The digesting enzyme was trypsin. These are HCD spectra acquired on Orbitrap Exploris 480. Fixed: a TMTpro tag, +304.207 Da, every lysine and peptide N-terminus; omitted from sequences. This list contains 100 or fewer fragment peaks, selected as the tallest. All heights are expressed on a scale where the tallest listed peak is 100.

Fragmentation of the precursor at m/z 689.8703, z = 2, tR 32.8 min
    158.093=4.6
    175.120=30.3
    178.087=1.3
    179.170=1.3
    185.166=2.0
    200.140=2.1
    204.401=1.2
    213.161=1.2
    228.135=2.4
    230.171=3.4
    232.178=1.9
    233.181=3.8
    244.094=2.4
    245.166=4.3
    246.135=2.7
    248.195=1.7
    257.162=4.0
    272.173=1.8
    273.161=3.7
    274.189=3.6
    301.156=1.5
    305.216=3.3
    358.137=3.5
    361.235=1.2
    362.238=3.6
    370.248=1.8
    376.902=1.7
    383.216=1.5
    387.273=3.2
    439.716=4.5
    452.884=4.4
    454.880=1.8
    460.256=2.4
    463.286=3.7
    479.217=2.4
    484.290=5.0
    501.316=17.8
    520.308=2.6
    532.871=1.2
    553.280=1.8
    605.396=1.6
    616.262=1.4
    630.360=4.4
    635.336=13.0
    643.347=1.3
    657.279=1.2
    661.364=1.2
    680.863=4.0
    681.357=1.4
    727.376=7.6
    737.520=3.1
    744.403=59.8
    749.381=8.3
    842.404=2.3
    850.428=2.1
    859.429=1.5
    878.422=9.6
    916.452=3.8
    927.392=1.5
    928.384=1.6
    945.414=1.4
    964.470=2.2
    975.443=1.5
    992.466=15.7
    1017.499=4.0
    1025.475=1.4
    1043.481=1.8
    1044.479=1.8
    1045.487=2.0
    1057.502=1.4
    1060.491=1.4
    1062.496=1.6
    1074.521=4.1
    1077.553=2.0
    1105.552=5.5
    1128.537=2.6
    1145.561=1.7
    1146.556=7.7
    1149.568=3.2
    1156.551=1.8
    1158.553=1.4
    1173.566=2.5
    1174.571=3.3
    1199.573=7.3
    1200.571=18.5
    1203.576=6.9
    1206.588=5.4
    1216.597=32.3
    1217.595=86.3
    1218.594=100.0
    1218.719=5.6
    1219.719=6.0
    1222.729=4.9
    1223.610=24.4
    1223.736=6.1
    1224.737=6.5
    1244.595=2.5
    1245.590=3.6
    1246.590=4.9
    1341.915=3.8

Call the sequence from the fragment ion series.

Precursor record: m/z 689.8703 | charge 2+ | neutral mass 1377.726 Da.

y series | from C-terminus | start H2O + H+ (19.018):
y1 175.120: +156.102 = R
y2 274.189: +99.069 = V
y3 387.273: +113.084 = L/I
y4 501.316: +114.043 = N
y5 630.360: +129.044 = E
y6 744.403: +114.043 = N
y7 859.429: +115.026 = D
y8 916.452: +57.023 = G
y9 1017.499: +101.047 = T
From the last y ion to the intact peptide (MH+): 361.23 = G with the terminal +304.21

b ions: N-terminus first, starting mass one proton (1.007):
b1 362.238: +361.231 = G with the terminal +304.21
b2 463.286: +101.048 = T
b3 520.308: +57.022 = G
b4 635.336: +115.028 = D
b5 749.381: +114.045 = N
b6 878.422: +129.041 = E
b7 992.466: +114.044 = N
b8 1105.552: +113.086 = L/I
Gap from the last b ion to MH+ - H2O: 255.17 = tentatively R + V, order unknown

GTGDNENLVR matches; calculated mass 1377.717 Da. The steps do not tell L from I, so the letters chosen there are not shown by the ladders.

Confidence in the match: 99%
Explained peaks: 158.093 y1-NH3, 175.120 y1, 257.162 y2-NH3, 274.189 y2, 305.216 intact tag, 358.137 internal NEN, 362.238 b1, 370.248 y3-NH3, 387.273 y3, 463.286 b2, 484.290 y4-NH3, 501.316 y4, 520.308 b3, 630.360 y5, 635.336 b4, 680.863 p-H2O 2+, 681.357 p-NH3 2+, 727.376 y6-NH3, 744.403 y6, 749.381 b5, 842.404 y7-NH3, 850.428 a6, 859.429 y7, 878.422 b6, 916.452 y8, 964.470 a7, 975.443 b7-NH3, 992.466 b7, 1017.499 y9, 1077.553 a8, 1105.552 b8